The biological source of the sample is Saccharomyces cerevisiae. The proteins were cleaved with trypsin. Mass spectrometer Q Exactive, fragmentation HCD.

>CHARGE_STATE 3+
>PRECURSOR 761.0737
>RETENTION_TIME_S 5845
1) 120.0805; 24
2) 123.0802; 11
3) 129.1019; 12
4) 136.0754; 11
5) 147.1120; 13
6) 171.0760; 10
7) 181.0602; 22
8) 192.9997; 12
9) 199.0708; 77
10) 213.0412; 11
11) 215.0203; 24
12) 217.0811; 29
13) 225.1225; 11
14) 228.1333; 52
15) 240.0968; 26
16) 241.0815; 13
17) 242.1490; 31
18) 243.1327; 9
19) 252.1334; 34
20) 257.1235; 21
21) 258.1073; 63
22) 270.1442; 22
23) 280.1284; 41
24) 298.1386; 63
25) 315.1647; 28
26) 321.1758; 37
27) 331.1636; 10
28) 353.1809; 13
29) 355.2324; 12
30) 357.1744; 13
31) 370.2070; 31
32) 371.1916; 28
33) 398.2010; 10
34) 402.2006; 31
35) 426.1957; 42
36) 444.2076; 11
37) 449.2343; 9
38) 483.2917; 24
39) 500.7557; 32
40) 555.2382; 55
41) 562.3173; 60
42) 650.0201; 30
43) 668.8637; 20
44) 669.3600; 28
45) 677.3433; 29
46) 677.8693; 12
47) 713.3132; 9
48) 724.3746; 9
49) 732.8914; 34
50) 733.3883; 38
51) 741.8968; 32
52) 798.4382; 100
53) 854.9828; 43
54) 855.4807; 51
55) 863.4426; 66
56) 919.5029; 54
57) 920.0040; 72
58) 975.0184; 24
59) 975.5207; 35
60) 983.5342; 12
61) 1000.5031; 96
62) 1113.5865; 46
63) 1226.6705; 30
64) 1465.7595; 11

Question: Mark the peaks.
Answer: y1-H2O 129.1019 | y1 147.1120 | b2-H2O 199.0708 | b2 217.0811 | y4 2+ 225.1225 | int. VQ 228.1333 | int. QE-H2O 240.0968 | int. IQ 242.1490 | int. EI 243.1327 | int. QQ 257.1235 | int. QE 258.1073 | b3-H2O 298.1386 | int. SVQ 315.1647 | y3 321.1758 | int. QEI-H2O 353.1809 | int. IIQ 355.2324 | int. VQE 357.1744 | int. IQQ 370.2070 | int. QEI 371.1916 | b4-H2O 426.1957 | b4 444.2076 | y4 449.2343 | int. IIQQ 483.2917 | y9 2+ 500.7557 | b5-H2O 555.2382 | y5 562.3173 | y12-H2O 2+ 668.8637 | y12-NH3 2+ 669.3600 | y6 677.3433 | y12 2+ 677.8693 | y13-H2O 2+ 732.8914 | y13-NH3 2+ 733.3883 | y13 2+ 741.8968 | y14 2+ 798.4382 | y15 2+ 854.9828 | y15 2+ iso1 855.4807 | y8 863.4426 | y16 2+ 919.5029 | y16 2+ iso1 920.0040 | y17-NH3 2+ 975.0184 | y17-NH3 2+ iso1 975.5207 | y17 2+ 983.5342 | y9 1000.5031 | y10 1113.5865 | y11 1226.6705 | y13-NH3 1465.7595

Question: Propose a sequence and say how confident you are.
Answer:
  ESVQEIIQQLIHSVDLQSSK [0.99]

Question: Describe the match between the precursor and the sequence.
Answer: The mass error is +1.4 ppm, as the calculated m/z is 761.0727.

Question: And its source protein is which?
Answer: Phosphatidyl-N-methylethanolamine N-methyltransferase (OPI3, P05375), residues 3 to 22.

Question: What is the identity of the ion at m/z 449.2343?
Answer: The ion at m/z 449.2343 is y4, corresponding to the last 4 residues (QSSK), charge 1+.